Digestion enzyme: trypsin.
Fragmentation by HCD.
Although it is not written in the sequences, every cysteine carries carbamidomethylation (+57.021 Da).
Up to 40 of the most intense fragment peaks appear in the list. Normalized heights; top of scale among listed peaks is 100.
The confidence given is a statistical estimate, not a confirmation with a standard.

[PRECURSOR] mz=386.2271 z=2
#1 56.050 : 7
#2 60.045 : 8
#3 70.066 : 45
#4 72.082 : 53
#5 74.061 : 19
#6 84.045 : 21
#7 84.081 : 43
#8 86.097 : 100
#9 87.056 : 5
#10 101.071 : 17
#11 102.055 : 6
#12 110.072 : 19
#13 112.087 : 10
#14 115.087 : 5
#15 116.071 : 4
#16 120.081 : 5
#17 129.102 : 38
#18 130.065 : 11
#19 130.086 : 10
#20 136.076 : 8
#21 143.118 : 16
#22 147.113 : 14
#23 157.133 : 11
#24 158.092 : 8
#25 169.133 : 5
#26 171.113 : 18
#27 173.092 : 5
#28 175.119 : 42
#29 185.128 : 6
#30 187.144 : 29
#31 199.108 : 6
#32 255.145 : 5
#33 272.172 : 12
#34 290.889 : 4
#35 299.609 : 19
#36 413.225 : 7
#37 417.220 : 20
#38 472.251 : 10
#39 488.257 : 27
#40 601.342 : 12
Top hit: VAIAGAGGR (secure, 98%)
Monoisotopic mass: 770.4399 Da; Precursor mass error: -0.3 ppm; Explained intensity: 45%; Observed mass: 770.440 Da
Peak identities: 86.10 -> immonium L/I, 72.08 -> immonium V, 175.12 -> y1, 488.26 -> y6, 417.22 -> y5, 171.11 -> b2, 143.12 -> a2, 601.34 -> y7, 157.13 -> internal AI-CO, 112.09 -> immonium R-NH3, 158.09 -> y1-NH3, 185.13 -> internal AI